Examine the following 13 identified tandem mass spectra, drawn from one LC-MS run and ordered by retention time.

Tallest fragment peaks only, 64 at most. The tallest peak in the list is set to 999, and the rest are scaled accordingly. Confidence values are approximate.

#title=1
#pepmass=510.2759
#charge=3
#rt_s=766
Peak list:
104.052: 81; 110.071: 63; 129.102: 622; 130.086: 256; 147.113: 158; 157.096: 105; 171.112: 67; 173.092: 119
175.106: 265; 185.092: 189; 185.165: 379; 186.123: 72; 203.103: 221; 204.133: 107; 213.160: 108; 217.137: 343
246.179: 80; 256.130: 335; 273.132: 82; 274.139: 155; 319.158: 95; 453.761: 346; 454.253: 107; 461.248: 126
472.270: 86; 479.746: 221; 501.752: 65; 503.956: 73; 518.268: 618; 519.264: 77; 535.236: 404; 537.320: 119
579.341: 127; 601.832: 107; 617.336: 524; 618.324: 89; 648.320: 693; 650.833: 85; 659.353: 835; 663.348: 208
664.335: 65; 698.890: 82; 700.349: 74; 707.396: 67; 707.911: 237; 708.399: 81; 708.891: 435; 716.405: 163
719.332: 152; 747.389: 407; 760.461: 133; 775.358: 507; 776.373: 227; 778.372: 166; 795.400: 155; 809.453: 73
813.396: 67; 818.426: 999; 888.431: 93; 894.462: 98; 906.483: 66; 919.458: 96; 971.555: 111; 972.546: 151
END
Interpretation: EAEQNKLVVGSQAR (0.90)
Theoretical neutral mass: 1527.8005 Da; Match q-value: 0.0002; Taxon: Cellulophaga lytica
Peak annotations: {"y5": 518.268, "y6": 617.336, "y7": 716.405, "b7-18": 795.400, "y4": 461.248, "a2": 173.092, "b8-18": 894.462}
Probable co-eluting peptide: TTAVLSEDGK, charge 2, m/z 510.76; its peaks: y1 147.113, b2 203.103, y2 204.133, b3 274.139, y5 535.236, y6 648.320, y7 747.389, y8 818.426

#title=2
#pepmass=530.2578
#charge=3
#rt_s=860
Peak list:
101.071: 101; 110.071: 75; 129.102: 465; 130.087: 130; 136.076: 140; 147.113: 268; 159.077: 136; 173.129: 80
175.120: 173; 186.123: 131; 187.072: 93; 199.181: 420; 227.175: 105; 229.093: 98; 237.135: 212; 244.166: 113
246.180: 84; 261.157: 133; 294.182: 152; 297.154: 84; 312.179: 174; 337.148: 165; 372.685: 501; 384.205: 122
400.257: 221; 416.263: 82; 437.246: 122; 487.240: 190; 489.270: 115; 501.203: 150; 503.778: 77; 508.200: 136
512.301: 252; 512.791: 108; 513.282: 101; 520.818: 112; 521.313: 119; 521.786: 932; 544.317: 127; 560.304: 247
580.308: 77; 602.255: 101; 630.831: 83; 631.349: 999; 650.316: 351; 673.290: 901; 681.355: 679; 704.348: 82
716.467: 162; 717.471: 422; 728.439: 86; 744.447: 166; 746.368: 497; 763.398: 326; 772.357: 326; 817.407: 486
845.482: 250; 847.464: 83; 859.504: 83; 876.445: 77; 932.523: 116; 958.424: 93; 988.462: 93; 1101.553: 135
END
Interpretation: ATDRNDVADAANEVK (0.99)
Theoretical neutral mass: 1587.7489 Da; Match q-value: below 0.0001; Taxon: Cellulophaga lytica
Peak annotations: {"b6": 673.290, "y7": 746.368, "y8": 817.407, "y1-18": 129.102, "b7": 772.357, "y1": 147.113, "y5": 560.304, "b6(2+)": 337.148, "internal DRND": 501.203, "y1-17": 130.087, "y4": 489.270, "b9": 958.424, "y2": 246.180}
Probable co-eluting peptide: QSTISQLQR, charge 2, m/z 530.79; its peaks: y1 175.120, y3 416.263, y4 544.317, y5 631.349, y7 845.482, y8 932.523

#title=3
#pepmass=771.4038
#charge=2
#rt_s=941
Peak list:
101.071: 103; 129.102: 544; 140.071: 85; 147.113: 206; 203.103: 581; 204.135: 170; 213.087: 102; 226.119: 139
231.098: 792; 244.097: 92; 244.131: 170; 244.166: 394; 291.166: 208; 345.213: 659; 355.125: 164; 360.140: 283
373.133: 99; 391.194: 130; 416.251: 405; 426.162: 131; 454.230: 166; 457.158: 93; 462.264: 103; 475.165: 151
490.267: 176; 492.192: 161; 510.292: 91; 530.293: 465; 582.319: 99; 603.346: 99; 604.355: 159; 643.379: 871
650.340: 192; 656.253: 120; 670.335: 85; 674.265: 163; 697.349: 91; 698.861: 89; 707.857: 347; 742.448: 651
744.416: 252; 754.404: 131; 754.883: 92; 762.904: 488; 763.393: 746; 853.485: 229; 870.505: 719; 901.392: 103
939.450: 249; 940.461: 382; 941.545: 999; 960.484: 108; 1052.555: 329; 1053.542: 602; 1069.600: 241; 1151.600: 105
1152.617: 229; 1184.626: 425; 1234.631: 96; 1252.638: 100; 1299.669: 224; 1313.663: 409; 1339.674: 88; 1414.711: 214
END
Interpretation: KDFVLNQDKYSGK (0.90)
Theoretical neutral mass: 1540.7886 Da; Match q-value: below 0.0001; Taxon: Cellulophaga lytica
Peak annotations: {"y1-18": 129.102, "y9": 1052.555, "y8": 939.450, "y3": 291.166, "y1": 147.113, "b4": 490.267, "y2": 204.135, "b2": 244.131, "y4": 454.230, "b2-18": 226.119, "b3": 391.194, "b8": 960.484, "y10": 1151.600, "Q immonium": 101.071, "y5": 582.319, "b5": 603.346, "b10-17": 1234.631, "y6": 697.349}
Probable co-eluting peptide: TEEDQAQVLNAPTK, charge 2, m/z 772.38; its peaks: b2 231.098, y3 345.213, b3 360.140, y4 416.251, b4 475.165, y5 530.293, y6 643.379, b6 674.265, y7 742.448, y8 870.505, b8 901.392, y9 941.545, y10 1069.600, y11 1184.626, y12 1313.663

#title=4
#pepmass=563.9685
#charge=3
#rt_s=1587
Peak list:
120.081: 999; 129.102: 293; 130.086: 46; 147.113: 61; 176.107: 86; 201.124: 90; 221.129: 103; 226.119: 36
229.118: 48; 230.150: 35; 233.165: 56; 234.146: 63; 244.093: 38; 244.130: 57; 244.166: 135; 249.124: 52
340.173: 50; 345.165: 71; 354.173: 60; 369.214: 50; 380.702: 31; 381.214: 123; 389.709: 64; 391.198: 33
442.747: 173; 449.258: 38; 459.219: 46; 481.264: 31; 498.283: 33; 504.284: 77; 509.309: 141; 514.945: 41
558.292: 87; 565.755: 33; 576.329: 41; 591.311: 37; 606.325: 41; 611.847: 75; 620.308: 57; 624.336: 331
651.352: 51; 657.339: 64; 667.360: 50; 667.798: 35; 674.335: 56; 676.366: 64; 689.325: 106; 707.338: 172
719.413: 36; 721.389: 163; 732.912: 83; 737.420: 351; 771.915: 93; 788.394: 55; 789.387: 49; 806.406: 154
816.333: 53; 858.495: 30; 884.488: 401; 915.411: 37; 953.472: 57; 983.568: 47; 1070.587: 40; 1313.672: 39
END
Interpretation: FTKNESVFLDKFSK (0.99)
Theoretical neutral mass: 1688.8774 Da; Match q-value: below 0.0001; Taxon: Cellulophaga lytica
Peak annotations: {"F immonium": 120.081, "y7": 884.488, "y6": 737.420, "y5": 624.336, "y1-18": 129.102, "y7(2+)": 442.747, "b6": 707.338, "y12(2+)": 721.389, "b7": 806.406, "y4": 509.309, "y3": 381.214, "b6-18": 689.325, "a2": 221.129, "y13(2+)": 771.915, "internal LD-28": 201.124, "parent-17(3+)": 558.292, "internal FLDK": 504.284, "b6-18(2+)": 345.165, "y11(2+)": 657.339, "y2": 234.146, "y1": 147.113, "b6(2+)": 354.173, "b8": 953.472, "b5": 620.308, "internal DK": 244.130, "b7-18": 788.394, "b2": 249.124, "y6(2+)": 369.214, "b7-17": 789.387, "internal LD": 229.118, "y8": 983.568, "y1-17": 130.086, "internal KNES": 459.219, "y13(3+)": 514.945, "y5-18": 606.325, "y9": 1070.587, "y11": 1313.672, "internal NE": 244.093, "y10-18(2+)": 591.311, "y6-18": 719.413, "internal TK": 230.150, "internal DKF": 391.198, "y12(3+)": 481.264}

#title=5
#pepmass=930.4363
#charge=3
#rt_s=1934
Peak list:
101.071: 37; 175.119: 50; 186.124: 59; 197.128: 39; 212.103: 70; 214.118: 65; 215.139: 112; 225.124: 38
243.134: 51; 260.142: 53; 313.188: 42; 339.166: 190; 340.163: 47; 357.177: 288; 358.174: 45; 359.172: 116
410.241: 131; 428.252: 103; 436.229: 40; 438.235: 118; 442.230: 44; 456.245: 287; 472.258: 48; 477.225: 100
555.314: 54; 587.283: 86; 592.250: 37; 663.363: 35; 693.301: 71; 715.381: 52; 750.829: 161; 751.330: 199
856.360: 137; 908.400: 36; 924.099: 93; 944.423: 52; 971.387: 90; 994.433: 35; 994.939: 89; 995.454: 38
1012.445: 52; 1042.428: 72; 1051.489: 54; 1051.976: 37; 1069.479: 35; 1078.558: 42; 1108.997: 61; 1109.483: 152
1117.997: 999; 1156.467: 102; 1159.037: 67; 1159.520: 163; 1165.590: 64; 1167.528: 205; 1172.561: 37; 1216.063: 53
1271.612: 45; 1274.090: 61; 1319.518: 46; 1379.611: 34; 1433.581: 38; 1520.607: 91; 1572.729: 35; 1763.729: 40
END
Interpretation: EINVVPNFIDKSNYNADYTDC[+71.0371]QR (0.90)
Taxon: Cellulophaga lytica
Peak annotations: {"y18(2+)": 1117.997, "b3": 357.177, "b4": 456.245, "y19(2+)": 1167.528, "b3-18": 339.166, "y18-17(2+)": 1109.483, "y6": 856.360, "internal NVVP": 410.241, "b4-18": 438.235, "internal PNF": 359.172, "a2": 215.139, "a4": 428.252, "y9": 1156.467, "y3": 477.225, "y12": 1520.607, "y7": 971.387, "internal PNFID": 587.283, "y8": 1042.428, "y5": 693.301, "internal PN": 212.103, "internal NV": 214.118, "y21(2+)": 1274.090, "y18-18(2+)": 1108.997, "internal NV-28": 186.124, "b5": 555.314, "y16(2+)": 1012.445, "internal PNFIDK": 715.381, "b2": 243.134, "y1": 175.119, "internal PNFI": 472.258, "y10": 1319.518, "internal NVV": 313.188, "y14": 1763.729, "internal VP": 197.128, "y11": 1433.581, "b2-18": 225.124, "y4": 592.250, "Q immonium": 101.071, "y17(2+)": 1069.479}

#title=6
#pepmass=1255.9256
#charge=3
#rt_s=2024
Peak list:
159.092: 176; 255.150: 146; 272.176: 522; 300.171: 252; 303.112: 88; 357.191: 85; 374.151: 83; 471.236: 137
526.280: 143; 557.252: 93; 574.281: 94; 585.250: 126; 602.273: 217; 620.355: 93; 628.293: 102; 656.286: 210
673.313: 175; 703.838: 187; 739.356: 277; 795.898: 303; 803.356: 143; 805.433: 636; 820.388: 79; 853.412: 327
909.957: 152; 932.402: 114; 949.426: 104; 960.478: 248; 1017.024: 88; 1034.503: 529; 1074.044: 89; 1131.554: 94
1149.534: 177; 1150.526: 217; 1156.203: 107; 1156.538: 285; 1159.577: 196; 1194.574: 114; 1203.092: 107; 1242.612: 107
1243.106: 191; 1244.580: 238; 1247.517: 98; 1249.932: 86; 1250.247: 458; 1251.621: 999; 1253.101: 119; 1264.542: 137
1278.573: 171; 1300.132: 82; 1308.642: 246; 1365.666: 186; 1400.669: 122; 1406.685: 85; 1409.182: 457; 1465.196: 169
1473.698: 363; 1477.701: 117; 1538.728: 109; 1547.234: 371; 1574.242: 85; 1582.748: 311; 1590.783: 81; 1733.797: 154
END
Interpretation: WLGNMAFESNNPSGNNLTIDIAKEDGGDGQGYRPK (0.99)
Theoretical neutral mass: 3764.7489 Da; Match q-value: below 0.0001; Taxon: Cellulophaga lytica
Peak annotations: {"y24(2+)": 1251.621, "y7": 805.433, "y10": 1034.503, "a2": 272.176, "parent-17(3+)": 1250.247, "y27(2+)": 1409.182, "y29(2+)": 1547.234, "y28(2+)": 1473.698, "y16(2+)": 853.412, "y30(2+)": 1582.748, "y15(2+)": 795.898, "y33(3+)+i": 1156.538, "y14(2+)": 739.356, "b2": 300.171, "y18(2+)": 960.478, "y25(2+)": 1308.642, "b5": 602.273, "b6-17": 656.286, "y22(2+)": 1159.577, "y24-17(2+)": 1243.106, "y13(2+)": 703.838, "y26(2+)": 1365.666, "y11": 1149.534, "W immonium": 159.092, "b6": 673.313, "y12": 1278.573, "y28-17(2+)": 1465.196, "y33(2+)": 1733.797, "y17(2+)": 909.957, "b7-17": 803.356, "b4": 471.236, "b11": 1264.542, "b5-17": 585.250, "y27-17(2+)": 1400.669, "y14": 1477.701, "b8-17": 932.402, "y23-17(2+)": 1194.574, "y29-17(2+)": 1538.728, "y33(3+)": 1156.203, "y23(2+)": 1203.092, "y24-18(2+)": 1242.612, "b8": 949.426, "b11-17": 1247.517, "a5": 574.281, "y5": 620.355, "y20(2+)": 1074.044, "internal GNM": 303.112, "y19(2+)": 1017.024, "parent-18(3+)": 1249.932, "b3": 357.191, "y30-17(2+)": 1574.242, "y13": 1406.685, "internal GNMA": 374.151, "b24-18(2+)": 1300.132, "y15": 1590.783, "b7": 820.388}

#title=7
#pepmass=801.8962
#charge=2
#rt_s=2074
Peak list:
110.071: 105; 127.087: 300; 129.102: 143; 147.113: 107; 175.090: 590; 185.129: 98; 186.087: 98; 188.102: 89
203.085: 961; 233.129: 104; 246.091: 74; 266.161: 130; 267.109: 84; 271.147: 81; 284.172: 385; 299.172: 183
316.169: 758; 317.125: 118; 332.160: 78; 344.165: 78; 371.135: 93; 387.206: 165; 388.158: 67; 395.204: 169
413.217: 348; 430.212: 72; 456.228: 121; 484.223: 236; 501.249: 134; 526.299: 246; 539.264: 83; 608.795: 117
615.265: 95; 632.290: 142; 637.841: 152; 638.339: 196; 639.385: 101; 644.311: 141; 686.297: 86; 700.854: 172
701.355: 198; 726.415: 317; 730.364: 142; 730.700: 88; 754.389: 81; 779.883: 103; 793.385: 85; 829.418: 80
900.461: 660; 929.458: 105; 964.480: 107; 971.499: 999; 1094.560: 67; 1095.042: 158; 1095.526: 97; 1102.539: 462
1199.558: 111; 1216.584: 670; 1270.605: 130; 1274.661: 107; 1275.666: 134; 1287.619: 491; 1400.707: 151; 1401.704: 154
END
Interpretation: AMLANMAC[+71.0371]SLIEHK (0.90)
Taxon: Cellulophaga lytica
Peak annotations: {"y8": 971.499, "b2": 203.085, "b3": 316.169, "y10": 1216.584, "y7": 900.461, "a2": 175.090, "y11": 1287.619, "y9": 1102.539, "y2": 284.172, "y3": 413.217, "y6": 726.415, "y4": 526.299, "b5-17": 484.223, "y12(2+)+i": 701.355, "internal LAN": 299.172, "y12(2+)": 700.854, "y3-18": 395.204, "b4": 387.206, "y12+i": 1401.704, "y12": 1400.707, "y1-18": 129.102, "b6": 632.290, "y11(2+)": 644.311, "b5": 501.249, "y2-18": 266.161, "internal ANM": 317.125, "y10(2+)": 608.795, "y10-17": 1199.558, "y1": 147.113, "H immonium": 110.071, "y5": 639.385, "internal LA": 185.129, "internal AN": 186.087, "b6-17": 615.265, "b7-17": 686.297, "parent-17(2+)": 793.385, "internal EH": 267.109, "internal NM": 246.091, "internal MLAN": 430.212}

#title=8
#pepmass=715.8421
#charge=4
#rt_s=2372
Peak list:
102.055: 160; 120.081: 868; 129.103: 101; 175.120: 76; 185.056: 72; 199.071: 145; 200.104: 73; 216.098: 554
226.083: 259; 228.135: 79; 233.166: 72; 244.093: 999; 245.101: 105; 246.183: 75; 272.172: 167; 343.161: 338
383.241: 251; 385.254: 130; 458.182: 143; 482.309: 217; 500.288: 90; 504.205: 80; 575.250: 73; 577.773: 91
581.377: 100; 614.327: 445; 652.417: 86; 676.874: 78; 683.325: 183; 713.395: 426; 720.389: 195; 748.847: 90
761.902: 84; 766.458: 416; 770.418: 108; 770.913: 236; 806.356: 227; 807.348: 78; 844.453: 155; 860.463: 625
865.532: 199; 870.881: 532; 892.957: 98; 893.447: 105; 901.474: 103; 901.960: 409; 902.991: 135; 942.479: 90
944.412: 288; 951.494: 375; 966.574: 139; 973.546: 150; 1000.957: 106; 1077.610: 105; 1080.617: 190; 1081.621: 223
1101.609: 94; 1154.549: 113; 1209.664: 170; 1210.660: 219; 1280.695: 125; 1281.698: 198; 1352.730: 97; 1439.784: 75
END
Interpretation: DKATTNADHVTPNMDEFLFVNDLPR (0.90)
Theoretical neutral mass: 2859.3498 Da; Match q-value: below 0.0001; Taxon: Cellulophaga lytica
Peak annotations: {"F immonium": 120.081, "y7": 860.463, "b16(2+)": 870.881, "y5": 614.327, "y6": 713.395, "b7-17(2+)": 343.161, "b17(2+)": 944.412, "b15(2+)": 806.356, "b13(2+)": 683.325, "y2": 272.172, "E immonium": 102.055, "y8": 973.546, "y3": 385.254, "b11": 1154.549, "b18(2+)": 1000.957, "b11(2+)": 577.773, "y4": 500.288, "b14(2+)": 748.847, "y1": 175.120}

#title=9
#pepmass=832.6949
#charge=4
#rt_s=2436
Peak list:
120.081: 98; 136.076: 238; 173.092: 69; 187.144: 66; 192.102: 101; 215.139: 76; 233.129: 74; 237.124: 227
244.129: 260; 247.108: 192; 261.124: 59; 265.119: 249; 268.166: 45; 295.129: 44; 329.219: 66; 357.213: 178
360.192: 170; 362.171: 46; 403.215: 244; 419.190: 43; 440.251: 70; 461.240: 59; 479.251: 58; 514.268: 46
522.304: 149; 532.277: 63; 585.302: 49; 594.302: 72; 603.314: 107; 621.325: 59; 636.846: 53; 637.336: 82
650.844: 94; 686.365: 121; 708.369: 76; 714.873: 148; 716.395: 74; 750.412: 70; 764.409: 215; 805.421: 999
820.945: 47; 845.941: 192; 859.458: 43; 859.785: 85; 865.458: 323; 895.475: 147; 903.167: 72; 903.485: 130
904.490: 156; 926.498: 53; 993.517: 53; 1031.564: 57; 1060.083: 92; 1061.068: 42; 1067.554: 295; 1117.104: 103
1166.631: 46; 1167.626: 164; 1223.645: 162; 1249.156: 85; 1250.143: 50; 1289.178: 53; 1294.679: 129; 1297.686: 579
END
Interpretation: YTITAALPYTNGPIHIGHLAGVYVPADIYAR (0.99)
Theoretical neutral mass: 3326.7452 Da; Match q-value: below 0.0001; Taxon: Cellulophaga lytica
Peak annotations: {"y7": 805.421, "y24(2+)": 1297.686, "y24(3+)": 865.458, "y9": 1067.554, "internal TAA": 244.129, "b2": 265.119, "y7(2+)": 403.215, "Y immonium": 136.076, "a2": 237.124, "y14-17(2+)": 764.409, "b2-18": 247.108, "internal ITAA": 357.213, "b3-18": 360.192, "y22(2+)": 1167.626, "y11": 1223.645, "y8": 904.490, "y4": 522.304, "y12": 1294.679, "b6-18": 603.314, "y21(2+)": 1117.104, "y20(2+)": 1060.083, "y23(2+)": 1249.156, "y5": 637.336, "y6": 708.369, "internal TI": 215.139, "internal PY-28": 233.129, "b7-18": 716.395, "internal TA": 173.092, "internal TI-28": 187.144, "b5-18": 532.277, "internal PY": 261.124, "b4-18": 461.240, "b6": 621.325, "b4": 479.251, "y19(2+)": 1031.564, "y24-17(2+)": 1289.178, "y17(2+)": 926.498, "internal PYT": 362.171, "y10": 1166.631, "internal GPI": 268.166}

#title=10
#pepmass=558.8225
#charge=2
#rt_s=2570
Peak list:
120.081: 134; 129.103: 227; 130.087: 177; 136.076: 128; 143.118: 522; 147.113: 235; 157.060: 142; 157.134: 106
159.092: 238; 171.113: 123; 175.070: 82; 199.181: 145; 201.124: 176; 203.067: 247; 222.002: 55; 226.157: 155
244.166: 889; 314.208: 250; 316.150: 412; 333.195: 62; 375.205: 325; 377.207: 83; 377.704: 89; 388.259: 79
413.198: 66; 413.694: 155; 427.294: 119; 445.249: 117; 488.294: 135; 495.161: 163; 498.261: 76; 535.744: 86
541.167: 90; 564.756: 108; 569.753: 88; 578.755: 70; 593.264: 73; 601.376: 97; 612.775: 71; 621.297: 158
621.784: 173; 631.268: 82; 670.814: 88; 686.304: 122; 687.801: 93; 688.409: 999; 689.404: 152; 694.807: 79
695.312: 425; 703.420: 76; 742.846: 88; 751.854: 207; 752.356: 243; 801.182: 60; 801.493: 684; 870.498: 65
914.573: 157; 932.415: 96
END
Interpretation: SDIISILMPK (0.99)
Theoretical neutral mass: 1115.6260 Da; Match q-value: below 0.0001; Taxon: Cellulophaga lytica
Peak annotations: {"y6": 688.409, "y2": 244.166, "y7": 801.493, "b3": 316.150, "y3": 375.205, "internal IIS": 314.208, "b2": 203.067, "y1": 147.113, "y1-18": 129.103, "y1-17": 130.087, "internal IS": 201.124, "y8": 914.573, "y2-18": 226.157, "y4": 488.294, "internal IISI": 427.294, "internal SILM": 445.249, "y5": 601.376, "a2": 175.070, "b5-18": 498.261}

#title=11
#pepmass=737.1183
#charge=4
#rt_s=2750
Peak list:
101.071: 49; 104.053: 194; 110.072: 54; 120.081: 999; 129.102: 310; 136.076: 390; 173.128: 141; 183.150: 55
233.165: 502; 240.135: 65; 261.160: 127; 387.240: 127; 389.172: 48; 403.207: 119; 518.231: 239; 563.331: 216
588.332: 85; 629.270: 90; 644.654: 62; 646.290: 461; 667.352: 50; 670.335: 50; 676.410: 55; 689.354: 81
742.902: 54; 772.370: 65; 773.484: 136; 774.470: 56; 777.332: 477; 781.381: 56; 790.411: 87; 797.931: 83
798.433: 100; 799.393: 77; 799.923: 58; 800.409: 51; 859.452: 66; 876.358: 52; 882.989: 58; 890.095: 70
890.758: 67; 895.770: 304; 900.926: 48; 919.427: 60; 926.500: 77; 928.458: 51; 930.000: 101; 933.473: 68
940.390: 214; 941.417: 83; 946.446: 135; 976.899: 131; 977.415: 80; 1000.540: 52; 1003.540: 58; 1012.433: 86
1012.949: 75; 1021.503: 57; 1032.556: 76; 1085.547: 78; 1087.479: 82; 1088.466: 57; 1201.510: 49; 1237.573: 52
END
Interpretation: FLSEEGIKQLLQKTENFYMQDNNR (0.99)
Theoretical neutral mass: 2944.4389 Da; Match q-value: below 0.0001; Taxon: Cellulophaga lytica
Peak annotations: {"F immonium": 120.081, "a2": 233.165, "y6": 777.332, "y5": 646.290, "Y immonium": 136.076, "y22(3+)": 895.770, "y4": 518.231, "y7": 940.390, "M immonium": 104.053, "b2": 261.160, "y3": 403.207, "b16(2+)": 930.000, "y5-17": 629.270, "y8": 1087.479, "y17(2+)": 1085.547, "b9": 1032.556, "y23(3+)": 933.473, "b17(2+)": 1003.540, "y16(2+)": 1021.503, "y9": 1201.510, "Q immonium": 101.071, "y6(2+)": 389.172, "y14(2+)": 900.926}

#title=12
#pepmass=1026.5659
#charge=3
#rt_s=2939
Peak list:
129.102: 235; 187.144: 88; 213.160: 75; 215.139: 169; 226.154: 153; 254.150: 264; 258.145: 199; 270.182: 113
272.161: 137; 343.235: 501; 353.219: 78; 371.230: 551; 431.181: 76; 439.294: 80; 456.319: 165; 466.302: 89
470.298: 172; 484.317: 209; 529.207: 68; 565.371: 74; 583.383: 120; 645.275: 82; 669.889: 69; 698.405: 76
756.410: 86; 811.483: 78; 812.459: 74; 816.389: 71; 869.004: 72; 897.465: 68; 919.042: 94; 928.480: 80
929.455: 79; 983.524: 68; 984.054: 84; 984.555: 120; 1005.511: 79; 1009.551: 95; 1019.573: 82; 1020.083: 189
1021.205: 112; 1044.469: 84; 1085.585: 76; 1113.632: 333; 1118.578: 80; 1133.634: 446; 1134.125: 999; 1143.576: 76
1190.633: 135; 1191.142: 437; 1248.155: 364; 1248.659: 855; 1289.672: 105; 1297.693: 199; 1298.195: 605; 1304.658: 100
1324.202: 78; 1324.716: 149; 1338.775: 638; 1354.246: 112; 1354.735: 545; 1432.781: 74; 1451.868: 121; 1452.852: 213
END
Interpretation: LTGVLVDNPMAMVDAVLPKPSVATQAQALK (0.90)
Theoretical neutral mass: 3076.6665 Da; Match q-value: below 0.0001; Taxon: Cellulophaga lytica
Peak annotations: {"y24(2+)+i": 1248.659, "y13": 1338.775, "y25(2+)+i": 1298.195, "b4": 371.230, "a4": 343.235, "y22(2+)": 1133.634, "y24(2+)": 1248.155, "y11": 1113.632, "b3-18": 254.150, "y1-18": 129.102, "b5": 484.317, "y25(2+)": 1297.693, "internal TGV": 258.145, "y20(2+)+i": 1020.083, "b2": 215.139, "a5": 456.319, "b3": 272.161, "y23(2+)": 1190.633, "y14": 1451.868, "y19(2+)+i": 984.555, "b6": 583.383, "internal GVL": 270.182, "y26(2+)": 1354.246, "b5-18": 466.302, "a2": 187.144, "y19(2+)": 984.054, "internal PMAMVD": 645.275, "y20(2+)": 1019.573, "y16(2+)": 811.483, "b4-18": 353.219, "b7": 698.405, "internal PMAM": 431.181, "b6-18": 565.371, "b8": 812.459, "y17(2+)": 869.004, "y13(2+)": 669.889}

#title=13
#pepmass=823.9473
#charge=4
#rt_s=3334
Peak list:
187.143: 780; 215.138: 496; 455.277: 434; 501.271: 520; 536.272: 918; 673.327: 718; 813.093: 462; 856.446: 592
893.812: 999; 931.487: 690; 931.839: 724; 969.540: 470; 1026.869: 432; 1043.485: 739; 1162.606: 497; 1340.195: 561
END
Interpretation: LTGTQIIELADRLQISVADLVNQQHPEYK (0.90)
Theoretical neutral mass: 3291.7463 Da; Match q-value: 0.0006; Taxon: Cellulophaga lytica
Peak annotations: {"y23(3+)": 893.812, "y4": 536.272, "a2": 187.143, "y8": 1043.485, "y5": 673.327, "y24(3+)": 931.487, "y23(2+)": 1340.195, "b5": 501.271, "y20(2+)": 1162.606, "b2": 215.138, "b9": 969.540, "y21(3+)": 813.093, "y27(3+)": 1026.869}

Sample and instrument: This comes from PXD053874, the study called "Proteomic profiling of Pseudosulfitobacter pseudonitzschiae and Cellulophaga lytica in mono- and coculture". The study's record names Cellulophaga lytica and Pseudosulfitobacter pseudonitzschiae. Conditions of this sample: material: cells from agar colonies; medium: RMAR agar (1.2% agar). Digested with trypsin. How were the spectra acquired? On Orbitrap Exploris 480, using HCD.